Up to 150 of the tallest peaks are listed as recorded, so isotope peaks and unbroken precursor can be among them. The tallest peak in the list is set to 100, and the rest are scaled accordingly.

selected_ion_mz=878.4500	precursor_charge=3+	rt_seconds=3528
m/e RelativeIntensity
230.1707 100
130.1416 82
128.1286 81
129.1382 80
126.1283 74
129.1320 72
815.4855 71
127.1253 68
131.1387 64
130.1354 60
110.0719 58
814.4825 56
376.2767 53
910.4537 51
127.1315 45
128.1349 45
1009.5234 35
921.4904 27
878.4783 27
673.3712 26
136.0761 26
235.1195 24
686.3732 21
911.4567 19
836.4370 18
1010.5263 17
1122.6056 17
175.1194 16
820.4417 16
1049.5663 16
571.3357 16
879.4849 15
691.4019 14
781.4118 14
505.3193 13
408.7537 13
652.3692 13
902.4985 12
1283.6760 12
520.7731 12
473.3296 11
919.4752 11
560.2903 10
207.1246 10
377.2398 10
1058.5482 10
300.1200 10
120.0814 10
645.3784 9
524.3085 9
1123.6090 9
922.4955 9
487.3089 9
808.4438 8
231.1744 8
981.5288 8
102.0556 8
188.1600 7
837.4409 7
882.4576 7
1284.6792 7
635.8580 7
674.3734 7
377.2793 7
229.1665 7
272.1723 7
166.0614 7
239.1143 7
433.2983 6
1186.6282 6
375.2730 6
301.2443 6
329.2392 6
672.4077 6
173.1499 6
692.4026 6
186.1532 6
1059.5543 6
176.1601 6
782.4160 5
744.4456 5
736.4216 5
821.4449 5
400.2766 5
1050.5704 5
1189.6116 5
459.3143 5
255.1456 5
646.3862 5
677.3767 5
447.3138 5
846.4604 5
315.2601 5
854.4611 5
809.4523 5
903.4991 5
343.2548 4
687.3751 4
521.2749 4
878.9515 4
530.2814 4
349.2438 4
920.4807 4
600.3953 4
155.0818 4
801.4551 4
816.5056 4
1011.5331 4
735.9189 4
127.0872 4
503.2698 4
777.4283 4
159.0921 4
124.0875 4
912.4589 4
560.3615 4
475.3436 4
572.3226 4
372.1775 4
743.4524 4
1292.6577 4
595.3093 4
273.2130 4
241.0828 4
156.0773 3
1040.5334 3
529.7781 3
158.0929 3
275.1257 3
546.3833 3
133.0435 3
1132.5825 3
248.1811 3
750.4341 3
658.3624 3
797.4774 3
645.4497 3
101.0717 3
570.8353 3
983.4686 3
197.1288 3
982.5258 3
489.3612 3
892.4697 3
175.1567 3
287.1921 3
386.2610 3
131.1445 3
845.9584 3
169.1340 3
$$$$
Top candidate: (+229.16)-GSEGLYM(+15.99)VNGPPHFTESTVLPR (near certain)
Modified residues: a TMT 6/10/11-plex tag on the N-terminus and oxidation on M7; Molecular formula: C114[13C]4H182N29[15N]O36S; Precursor error: +4.7 ppm; Bonds covered: 14 of 21; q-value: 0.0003; Residues the ladder does not order: S2-E3, V8-P11, S17-L20
Explained peaks:
102.0556,imm E
110.0719,imm H
120.0814,imm F
126.1283,tag reporter
127.1253,tag reporter
127.1315,tag reporter
128.1286,tag reporter
128.1349,tag reporter
129.1320,tag reporter
129.1382,tag reporter
130.1354,tag reporter
130.1416,tag reporter
131.1387,tag reporter
131.1445,tag reporter
136.0761,imm Y
158.0929,y1-NH3
175.1194,y1
230.1707,cleaved tag
231.1744,cleaved tag 13C
255.1456,y2-NH3
272.1723,y2
287.1921,b1
503.2698,b3
560.2903,b4
645.3784,a5
646.3862,a5 13C
672.4077,y6
673.3712,b5
674.3734,b5 13C
801.4551,y7
808.4438,a6
809.4523,a6 13C
836.4370,b6
837.4409,b6 13C
902.4985,y8
903.4991,y8 13C
919.4752,b7-CH4SO
920.4807,b7-CH4SO 13C
983.4686,b7
1049.5663,y9
1050.5704,y9 13C
1132.5825,b9-CH4SO
1186.6282,y10
1189.6116,b10-CH4SO
1283.6760,y11
1284.6792,y11 13C

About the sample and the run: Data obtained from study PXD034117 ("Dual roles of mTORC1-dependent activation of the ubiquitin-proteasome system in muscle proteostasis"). Derived from Mus musculus. Sample details: material: skeletal muscle. The digestion used trypsin. The peptides were measured on Q Exactive HF.